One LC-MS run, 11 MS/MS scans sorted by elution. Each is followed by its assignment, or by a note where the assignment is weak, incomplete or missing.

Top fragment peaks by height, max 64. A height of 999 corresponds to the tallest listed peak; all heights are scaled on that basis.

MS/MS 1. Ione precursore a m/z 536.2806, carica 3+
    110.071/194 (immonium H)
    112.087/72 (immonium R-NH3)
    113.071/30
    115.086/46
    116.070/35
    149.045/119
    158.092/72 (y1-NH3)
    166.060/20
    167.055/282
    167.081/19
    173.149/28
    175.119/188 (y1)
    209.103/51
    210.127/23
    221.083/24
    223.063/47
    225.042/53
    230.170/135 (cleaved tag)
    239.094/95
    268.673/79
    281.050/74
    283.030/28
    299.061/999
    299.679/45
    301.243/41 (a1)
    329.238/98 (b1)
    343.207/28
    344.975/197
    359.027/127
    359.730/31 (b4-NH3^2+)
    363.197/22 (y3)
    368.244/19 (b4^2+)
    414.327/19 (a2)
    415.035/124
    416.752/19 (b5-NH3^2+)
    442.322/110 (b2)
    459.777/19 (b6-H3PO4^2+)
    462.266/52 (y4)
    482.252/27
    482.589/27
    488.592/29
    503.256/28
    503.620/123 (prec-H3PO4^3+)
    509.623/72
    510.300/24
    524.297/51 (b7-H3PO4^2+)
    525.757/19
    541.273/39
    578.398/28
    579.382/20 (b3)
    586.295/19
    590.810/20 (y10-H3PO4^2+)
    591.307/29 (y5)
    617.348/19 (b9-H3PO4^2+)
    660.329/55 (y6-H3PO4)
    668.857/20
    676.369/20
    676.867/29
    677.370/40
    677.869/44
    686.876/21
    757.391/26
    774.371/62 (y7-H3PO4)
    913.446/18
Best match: (tmt)-VIHRNS(ph)EVSTR - 0.99

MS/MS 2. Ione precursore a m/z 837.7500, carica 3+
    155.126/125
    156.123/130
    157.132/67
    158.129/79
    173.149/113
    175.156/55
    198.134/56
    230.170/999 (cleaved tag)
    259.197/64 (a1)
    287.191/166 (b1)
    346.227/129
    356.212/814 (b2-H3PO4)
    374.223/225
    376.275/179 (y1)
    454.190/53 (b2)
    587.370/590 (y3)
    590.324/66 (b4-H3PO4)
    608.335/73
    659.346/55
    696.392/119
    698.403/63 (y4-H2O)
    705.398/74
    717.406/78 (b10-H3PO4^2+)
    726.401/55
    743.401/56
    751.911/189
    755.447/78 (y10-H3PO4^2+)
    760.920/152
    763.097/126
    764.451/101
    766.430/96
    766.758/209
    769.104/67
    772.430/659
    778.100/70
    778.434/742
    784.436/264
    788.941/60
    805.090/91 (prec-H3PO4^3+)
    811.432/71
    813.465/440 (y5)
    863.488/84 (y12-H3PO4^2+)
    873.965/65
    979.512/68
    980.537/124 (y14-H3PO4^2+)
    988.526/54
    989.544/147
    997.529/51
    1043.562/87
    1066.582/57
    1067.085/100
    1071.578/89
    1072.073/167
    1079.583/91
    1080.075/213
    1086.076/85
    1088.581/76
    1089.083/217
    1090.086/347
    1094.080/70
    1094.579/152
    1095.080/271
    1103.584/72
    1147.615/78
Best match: (tmt)-GS(ph)PHSEGGK(tmt)RS(ph)PEPNK(tmt) - 0.85 or (tmt)-GSPHS(ph)EGGK(tmt)RS(ph)PEPNK(tmt) - 0.05
Positional isomers that this scan does not fully resolve.

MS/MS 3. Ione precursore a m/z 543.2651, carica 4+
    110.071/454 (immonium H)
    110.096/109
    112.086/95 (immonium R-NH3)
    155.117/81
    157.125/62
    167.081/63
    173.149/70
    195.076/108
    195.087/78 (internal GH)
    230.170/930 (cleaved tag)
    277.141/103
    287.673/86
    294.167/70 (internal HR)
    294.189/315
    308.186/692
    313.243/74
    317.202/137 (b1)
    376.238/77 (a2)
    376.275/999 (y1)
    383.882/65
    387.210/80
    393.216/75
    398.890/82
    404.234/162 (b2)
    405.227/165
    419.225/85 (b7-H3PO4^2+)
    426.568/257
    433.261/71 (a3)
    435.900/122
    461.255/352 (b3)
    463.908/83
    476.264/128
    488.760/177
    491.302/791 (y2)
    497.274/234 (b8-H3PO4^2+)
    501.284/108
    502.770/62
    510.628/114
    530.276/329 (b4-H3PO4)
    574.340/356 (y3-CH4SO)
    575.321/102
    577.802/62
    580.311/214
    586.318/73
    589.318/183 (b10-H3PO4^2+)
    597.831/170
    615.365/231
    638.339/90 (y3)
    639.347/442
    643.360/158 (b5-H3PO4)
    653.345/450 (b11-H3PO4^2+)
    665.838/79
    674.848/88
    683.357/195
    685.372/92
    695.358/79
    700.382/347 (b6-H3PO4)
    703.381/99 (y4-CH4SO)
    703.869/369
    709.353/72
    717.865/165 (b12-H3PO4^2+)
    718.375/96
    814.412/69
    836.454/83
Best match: (tmt)-SSGS(ph)LGHRPSQEM(ox)DK(tmt) - 0.98

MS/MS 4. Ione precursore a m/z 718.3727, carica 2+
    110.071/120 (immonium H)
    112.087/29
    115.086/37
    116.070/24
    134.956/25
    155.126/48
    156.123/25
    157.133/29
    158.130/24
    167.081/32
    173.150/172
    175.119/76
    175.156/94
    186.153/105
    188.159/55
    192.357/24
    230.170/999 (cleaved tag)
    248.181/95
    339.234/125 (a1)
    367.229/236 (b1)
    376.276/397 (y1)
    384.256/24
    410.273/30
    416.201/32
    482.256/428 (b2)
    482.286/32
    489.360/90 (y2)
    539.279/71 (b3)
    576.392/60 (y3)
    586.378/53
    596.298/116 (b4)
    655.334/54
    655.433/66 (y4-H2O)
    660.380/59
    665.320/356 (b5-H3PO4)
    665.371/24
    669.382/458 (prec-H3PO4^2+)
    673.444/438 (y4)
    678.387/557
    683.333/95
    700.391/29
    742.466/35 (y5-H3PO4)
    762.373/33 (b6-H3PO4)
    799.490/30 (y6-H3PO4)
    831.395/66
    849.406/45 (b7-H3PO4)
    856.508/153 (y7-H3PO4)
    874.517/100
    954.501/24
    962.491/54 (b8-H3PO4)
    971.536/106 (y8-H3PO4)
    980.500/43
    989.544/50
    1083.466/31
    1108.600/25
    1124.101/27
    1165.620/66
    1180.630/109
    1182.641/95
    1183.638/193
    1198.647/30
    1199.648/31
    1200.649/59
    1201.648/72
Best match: (tmt)-HDGGS(ph)PSIK(tmt) - 0.99

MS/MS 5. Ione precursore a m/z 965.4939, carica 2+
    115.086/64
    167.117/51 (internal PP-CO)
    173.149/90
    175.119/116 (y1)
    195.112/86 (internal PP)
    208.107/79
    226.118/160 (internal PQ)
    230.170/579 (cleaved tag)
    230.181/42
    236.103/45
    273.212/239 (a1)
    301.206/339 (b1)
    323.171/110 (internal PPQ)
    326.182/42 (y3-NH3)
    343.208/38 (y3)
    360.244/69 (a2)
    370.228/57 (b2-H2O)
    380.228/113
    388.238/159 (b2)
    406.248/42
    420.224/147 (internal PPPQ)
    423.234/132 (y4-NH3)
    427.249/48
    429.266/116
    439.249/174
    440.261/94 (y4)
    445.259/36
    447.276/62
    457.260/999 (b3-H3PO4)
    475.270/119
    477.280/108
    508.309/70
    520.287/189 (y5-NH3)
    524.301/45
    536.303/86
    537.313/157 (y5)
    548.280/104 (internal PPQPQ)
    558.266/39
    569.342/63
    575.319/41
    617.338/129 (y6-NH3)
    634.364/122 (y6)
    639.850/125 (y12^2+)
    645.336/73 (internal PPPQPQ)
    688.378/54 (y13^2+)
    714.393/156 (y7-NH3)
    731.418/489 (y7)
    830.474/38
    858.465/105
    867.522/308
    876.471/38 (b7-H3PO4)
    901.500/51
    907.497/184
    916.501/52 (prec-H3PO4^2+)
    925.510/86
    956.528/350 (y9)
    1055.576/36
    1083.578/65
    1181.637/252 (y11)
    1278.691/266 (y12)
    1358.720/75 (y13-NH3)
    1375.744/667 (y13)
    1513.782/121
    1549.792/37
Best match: (tmt)-ASS(ph)PPPQPQPPPPPAR - 0.99

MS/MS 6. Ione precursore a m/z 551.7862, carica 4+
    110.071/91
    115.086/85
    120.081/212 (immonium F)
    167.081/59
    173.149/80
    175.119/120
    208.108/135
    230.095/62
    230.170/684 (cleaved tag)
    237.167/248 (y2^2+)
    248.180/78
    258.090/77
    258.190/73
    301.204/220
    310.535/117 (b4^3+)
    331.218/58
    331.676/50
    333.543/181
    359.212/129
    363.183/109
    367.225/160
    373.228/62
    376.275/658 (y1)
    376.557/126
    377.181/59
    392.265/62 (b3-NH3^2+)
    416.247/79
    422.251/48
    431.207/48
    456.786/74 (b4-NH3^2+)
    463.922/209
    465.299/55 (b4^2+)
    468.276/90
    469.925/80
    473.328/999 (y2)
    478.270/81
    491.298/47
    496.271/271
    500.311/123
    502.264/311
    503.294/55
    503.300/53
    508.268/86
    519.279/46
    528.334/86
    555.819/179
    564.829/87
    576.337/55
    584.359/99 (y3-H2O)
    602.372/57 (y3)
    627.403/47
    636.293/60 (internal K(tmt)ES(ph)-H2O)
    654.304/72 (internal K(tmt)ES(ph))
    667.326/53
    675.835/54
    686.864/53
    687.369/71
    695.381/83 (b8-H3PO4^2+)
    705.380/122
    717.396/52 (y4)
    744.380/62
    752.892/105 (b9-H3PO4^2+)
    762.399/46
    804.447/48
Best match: (tmt)-GRK(tmt)ES(ph)EFDDEPK(tmt) - 0.99

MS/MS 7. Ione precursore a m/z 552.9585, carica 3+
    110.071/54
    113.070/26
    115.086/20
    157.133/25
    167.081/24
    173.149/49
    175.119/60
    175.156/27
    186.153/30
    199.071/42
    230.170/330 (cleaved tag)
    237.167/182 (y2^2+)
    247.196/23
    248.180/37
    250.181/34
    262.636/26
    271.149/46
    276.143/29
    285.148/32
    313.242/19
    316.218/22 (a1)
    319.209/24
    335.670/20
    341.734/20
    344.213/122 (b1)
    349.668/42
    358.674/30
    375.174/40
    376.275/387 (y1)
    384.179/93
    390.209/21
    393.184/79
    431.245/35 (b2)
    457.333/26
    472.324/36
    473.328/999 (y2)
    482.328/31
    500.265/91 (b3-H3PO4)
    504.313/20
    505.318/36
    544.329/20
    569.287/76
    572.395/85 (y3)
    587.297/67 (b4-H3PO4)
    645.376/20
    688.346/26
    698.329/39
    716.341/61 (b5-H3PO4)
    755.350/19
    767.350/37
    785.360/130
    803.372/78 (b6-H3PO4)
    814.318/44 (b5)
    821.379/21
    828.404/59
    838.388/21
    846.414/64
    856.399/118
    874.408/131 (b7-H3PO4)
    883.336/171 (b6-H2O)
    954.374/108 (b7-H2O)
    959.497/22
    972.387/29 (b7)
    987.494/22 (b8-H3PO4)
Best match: (tmt)-NSS(ph)SESAIVPK(tmt) - 0.75 or (tmt)-NSSS(ph)ESAIVPK(tmt) - 0.20
Positional isomers that this scan does not fully resolve.

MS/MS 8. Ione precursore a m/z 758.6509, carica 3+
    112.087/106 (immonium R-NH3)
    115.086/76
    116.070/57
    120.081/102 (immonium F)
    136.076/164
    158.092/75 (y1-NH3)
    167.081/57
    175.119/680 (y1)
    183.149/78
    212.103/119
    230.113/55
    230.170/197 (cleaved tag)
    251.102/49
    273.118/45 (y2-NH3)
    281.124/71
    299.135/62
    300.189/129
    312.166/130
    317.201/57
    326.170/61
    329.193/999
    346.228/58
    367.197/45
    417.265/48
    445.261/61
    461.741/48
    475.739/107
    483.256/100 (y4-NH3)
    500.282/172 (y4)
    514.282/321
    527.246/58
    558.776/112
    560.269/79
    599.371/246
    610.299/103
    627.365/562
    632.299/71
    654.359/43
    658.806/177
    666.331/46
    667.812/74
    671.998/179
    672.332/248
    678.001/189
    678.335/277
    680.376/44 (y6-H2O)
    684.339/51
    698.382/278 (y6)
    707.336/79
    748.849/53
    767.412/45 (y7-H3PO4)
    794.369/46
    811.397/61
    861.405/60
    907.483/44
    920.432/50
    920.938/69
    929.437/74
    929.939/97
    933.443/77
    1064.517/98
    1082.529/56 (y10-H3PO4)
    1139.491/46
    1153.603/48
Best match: (tmt)-M(ox)S(ph)C(cam)FSRPSMS(ph)PTPLDR - 0.45 or (tmt)-M(ox)SC(cam)FS(ph)RPSMS(ph)PTPLDR - 0.35
Positional isomers that this scan does not fully resolve.

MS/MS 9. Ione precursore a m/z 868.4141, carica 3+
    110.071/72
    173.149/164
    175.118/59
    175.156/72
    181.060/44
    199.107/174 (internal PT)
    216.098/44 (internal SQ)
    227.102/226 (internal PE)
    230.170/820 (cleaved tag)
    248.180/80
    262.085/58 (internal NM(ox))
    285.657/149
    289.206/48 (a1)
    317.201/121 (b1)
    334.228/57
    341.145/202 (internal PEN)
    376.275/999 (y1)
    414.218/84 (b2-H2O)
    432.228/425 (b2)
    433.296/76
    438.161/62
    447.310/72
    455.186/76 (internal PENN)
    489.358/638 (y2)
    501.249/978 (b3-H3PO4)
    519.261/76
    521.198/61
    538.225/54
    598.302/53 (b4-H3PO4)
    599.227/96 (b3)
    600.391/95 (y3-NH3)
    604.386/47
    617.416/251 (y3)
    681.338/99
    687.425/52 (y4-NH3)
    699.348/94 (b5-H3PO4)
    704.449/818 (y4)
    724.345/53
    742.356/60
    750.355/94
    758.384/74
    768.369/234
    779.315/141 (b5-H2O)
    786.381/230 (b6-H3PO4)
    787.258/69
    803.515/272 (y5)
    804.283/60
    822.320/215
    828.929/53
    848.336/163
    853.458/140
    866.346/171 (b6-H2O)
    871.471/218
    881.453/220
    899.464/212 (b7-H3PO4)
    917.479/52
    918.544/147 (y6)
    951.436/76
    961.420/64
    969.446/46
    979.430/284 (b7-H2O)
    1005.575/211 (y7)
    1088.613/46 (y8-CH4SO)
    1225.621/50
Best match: (tmt)-SDS(ph)PTSLPENNM(ox)SDVSQLK(tmt) - 0.98

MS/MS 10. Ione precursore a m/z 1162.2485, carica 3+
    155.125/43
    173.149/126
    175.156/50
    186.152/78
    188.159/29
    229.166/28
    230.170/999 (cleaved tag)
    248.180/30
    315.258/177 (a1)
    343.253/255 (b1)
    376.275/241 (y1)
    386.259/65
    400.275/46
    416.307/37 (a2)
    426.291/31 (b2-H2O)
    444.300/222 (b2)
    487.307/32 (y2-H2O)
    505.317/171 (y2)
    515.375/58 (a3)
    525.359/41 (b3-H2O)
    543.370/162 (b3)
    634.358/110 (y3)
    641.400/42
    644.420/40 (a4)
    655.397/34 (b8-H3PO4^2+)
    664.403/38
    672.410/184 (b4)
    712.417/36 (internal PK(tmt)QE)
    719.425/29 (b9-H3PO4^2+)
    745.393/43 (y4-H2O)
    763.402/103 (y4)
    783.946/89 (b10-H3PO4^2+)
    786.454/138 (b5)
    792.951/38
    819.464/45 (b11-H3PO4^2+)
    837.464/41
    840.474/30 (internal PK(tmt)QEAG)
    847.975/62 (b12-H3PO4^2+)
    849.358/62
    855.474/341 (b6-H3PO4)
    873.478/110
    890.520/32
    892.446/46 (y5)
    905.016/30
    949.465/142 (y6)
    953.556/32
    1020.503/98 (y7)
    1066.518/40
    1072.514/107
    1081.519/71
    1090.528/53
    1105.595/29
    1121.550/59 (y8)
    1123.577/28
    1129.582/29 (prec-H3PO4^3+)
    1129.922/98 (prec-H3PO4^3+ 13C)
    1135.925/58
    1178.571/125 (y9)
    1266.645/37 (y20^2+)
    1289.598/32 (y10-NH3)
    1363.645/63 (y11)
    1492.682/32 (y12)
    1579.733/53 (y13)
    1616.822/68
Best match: (tmt)-LTVENS(ph)PK(tmt)QEAGISEGQGTAGEEEEK(tmt) - 0.99

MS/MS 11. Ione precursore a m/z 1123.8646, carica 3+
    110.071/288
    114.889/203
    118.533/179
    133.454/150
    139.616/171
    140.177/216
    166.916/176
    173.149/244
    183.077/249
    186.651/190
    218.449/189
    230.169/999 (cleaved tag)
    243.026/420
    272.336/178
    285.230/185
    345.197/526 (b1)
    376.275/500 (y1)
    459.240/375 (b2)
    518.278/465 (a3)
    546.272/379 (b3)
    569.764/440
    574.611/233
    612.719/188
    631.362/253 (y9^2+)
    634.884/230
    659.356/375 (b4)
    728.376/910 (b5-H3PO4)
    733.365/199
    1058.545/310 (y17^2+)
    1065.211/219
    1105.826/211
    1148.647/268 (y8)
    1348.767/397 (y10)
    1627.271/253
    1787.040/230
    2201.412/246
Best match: (tmt)-DNSIS(ph)PESDVDTAS(ph)TISLVTGETERK(tmt) - 0.30 or (tmt)-DNSIS(ph)PESDVDT(ph)ASTISLVTGETERK(tmt) - 0.30 or (tmt)-DNSIS(ph)PESDVDTAST(ph)ISLVTGETERK(tmt) - 0.15 or (tmt)-DNSIS(ph)PES(ph)DVDTASTISLVTGETERK(tmt) - 0.10
Positional isomers that this scan does not fully resolve.

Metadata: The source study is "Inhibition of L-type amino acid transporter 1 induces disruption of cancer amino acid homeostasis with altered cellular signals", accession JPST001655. Sample from Homo sapiens. Recorded for this sample: material: biliary tract cancer cells; strain: KKU-100; time: 15 min; extract: Fe(III)-IMAC phosphopeptide enrichment. The digesting enzyme was trypsin. The instrument used was Q Exactive.